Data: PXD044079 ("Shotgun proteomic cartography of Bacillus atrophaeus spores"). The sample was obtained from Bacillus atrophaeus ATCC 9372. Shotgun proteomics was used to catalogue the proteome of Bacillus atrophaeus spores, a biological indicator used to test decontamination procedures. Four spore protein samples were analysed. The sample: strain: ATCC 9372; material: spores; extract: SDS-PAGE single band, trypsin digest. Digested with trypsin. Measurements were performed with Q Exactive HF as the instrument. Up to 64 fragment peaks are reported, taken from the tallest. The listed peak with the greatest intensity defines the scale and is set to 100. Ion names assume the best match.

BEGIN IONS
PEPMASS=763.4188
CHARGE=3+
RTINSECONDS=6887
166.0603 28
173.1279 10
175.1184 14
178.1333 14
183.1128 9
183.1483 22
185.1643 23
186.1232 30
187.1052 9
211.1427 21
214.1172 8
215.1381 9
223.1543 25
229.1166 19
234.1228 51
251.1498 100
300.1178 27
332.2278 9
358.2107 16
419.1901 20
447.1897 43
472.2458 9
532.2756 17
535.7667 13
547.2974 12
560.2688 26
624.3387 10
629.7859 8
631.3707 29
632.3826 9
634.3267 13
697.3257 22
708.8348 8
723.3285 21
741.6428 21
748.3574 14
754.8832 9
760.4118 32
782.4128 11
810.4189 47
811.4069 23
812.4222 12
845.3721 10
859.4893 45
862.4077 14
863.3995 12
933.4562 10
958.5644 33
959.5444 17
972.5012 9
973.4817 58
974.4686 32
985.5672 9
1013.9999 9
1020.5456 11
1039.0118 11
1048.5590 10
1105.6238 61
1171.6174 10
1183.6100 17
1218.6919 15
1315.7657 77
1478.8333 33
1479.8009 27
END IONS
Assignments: y3 +GKK 332.2278; y6 +GLE 631.3707; y7 +E 760.4118; y8 +V 859.4893; y9 +V 958.5644; y10 +F 1105.6238; y11 +I 1218.6919; y12 +P 1315.7657; y13 +Y 1478.8333; b2 +LH 251.1498; b6 697.3257; b7 +I 810.4189; b8 +Y 973.4817; b9++ +P 535.7667; b10 +I 1183.6100; a2 223.1543; a7 782.4128; int. PI-CO 183.1483; int. GK 186.1232; int. PI 211.1427; int. VE 229.1166; int. PSD 300.1178; int. PIF 358.2107; int. PSDF 447.1897; int. PSDFI 560.2688; int. PSDFIY 723.3285
Proposed peptides:
1. LHPSDFIYPIFVVEGLEGKK: high, 99%
Elemental formula: C110H166N24O29
Intensity explained: 61%
Cleavages seen: 11 of 19
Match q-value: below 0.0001
Organism: Bacillus atrophaeus
Measured neutral mass: 2287.235 Da
Residues the ladder does not order: L1-H2, P3-F6, G15-E17, G18-K20